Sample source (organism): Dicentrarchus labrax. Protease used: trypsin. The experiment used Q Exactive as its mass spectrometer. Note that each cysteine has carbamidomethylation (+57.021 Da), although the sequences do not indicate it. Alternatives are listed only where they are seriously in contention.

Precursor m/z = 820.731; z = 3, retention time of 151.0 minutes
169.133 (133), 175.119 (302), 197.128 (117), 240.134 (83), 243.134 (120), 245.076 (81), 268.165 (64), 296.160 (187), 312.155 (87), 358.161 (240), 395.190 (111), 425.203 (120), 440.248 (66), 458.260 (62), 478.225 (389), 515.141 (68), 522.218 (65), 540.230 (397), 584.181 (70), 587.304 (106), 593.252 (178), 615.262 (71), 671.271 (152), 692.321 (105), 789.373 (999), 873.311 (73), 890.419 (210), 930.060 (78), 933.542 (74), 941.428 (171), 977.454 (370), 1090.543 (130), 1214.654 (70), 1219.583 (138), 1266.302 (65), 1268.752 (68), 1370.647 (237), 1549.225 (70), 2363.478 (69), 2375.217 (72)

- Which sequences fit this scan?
    [Gln->pyro-Glu]-QALEDMLDTLKEISTPVDTSDR | 0.99

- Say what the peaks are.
  169.13: internal-PV-CO; 175.12: y1; 197.13: internal-PV; 243.13: internal-LE; 245.08: internal-ED; 268.17: a3; 296.16: b3; 312.16: internal-PVD; 358.16: internal-LED; 395.19: y7++; 425.20: b4; 458.26: internal-DTLK; 478.23: y4; 522.22: b5-H2O; 540.23: b5; 593.25: y5; 615.26: internal-PVDTSD; 671.27: b6; 692.32: y6; 789.37: y7; 890.42: y8; 977.45: y9; 1090.54: y10; 1219.58: y11; 1370.65: b12

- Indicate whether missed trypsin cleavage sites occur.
  After K11; 1 in total.

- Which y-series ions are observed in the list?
  y1, y4, y5, y6, y7, y8, y9, y10 and y11.

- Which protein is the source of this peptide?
  T-complex protein 1 subunit gamma (cct3, A0A8P4GF24), residues 127 to 148.